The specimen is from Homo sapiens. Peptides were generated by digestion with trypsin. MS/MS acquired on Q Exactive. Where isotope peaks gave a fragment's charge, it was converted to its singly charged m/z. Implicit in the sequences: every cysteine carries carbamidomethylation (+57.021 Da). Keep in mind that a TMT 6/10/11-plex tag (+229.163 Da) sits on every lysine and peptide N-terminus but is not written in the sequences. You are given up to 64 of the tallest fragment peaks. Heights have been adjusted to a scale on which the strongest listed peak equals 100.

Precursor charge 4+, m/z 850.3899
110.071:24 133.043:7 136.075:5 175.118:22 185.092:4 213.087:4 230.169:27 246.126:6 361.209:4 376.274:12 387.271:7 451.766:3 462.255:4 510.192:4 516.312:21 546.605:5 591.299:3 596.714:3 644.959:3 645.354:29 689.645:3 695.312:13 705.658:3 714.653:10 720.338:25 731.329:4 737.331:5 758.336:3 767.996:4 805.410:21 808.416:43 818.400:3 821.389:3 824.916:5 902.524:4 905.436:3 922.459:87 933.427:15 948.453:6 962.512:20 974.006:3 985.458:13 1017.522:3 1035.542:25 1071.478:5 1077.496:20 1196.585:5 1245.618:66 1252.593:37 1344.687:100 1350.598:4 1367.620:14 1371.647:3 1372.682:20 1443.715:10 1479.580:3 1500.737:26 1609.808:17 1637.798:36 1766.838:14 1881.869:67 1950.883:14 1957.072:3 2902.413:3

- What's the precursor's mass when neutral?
  3397.530 Da, the result of (m/z minus 1.00728) times 4.

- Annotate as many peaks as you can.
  {"175.118": "y1 +R", "387.271": "y3 +LV", "516.312": "y4 +E", "645.354": "y5 +E", "808.416": "y6 +Y", "922.459": "y7 +N", "1035.542": "y8 +I", "1252.593": "y10 +GC", "361.209": "b1 +M", "462.255": "b2 +T", "591.299": "b3 +E", "720.338": "b4 +E", "948.453": "b6 +EV", "1077.496": "b7 +E", "905.436": "y7-17", "1372.682": "b10-64", "1443.715": "b11-64", "1500.737": "b12-64", "1637.798": "b13-64", "1766.838": "b14-64", "1881.869": "b15-64", "110.071": "imm H", "133.043": "imm C(cam)", "136.075": "imm Y", "230.169": "tag ion"}

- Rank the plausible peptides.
  MTEEEVEM(+15.99)LVAGHEDSNGCINYEELVR
Match probability: 99%

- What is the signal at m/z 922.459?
  m/z: 922.459 | Ion: y7 | Description: the last 7 residues (NYEELVR), charge 1+

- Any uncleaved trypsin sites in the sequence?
  Missed cleavages: none.